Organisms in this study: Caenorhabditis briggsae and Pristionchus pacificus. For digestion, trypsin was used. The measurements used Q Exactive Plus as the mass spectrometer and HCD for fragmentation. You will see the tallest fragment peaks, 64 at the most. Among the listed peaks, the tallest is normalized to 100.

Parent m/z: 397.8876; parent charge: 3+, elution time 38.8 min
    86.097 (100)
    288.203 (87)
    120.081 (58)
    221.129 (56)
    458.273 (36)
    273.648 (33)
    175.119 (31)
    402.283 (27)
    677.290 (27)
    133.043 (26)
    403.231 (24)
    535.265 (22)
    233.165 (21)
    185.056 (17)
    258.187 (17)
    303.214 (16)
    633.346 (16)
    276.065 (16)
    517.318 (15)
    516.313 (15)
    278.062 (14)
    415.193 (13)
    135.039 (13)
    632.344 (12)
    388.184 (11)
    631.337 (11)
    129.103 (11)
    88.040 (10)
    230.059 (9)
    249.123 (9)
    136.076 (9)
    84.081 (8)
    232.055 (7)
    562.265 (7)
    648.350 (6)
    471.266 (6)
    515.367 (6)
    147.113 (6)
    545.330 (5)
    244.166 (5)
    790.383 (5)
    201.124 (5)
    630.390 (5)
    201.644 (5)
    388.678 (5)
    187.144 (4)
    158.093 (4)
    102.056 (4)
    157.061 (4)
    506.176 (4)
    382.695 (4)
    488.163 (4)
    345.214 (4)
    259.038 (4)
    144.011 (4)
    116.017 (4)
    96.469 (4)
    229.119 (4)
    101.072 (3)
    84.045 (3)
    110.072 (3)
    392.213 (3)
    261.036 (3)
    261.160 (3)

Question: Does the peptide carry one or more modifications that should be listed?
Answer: The answer is no.

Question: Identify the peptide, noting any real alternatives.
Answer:
#1 REEFDIVKR: very strong

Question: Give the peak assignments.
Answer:
86.10,immonium L/I
120.08,immonium F
175.12,y1
402.28,y3
677.29,b5
258.19,y4^2
303.21,y2
415.19,b3
88.04,immonium D
84.08,immonium K-17
562.27,b4
515.37,y4
630.39,y5
201.64,y3^2
158.09,y1-17
102.06,immonium E
84.05,immonium E-18
392.21,precursor-17^3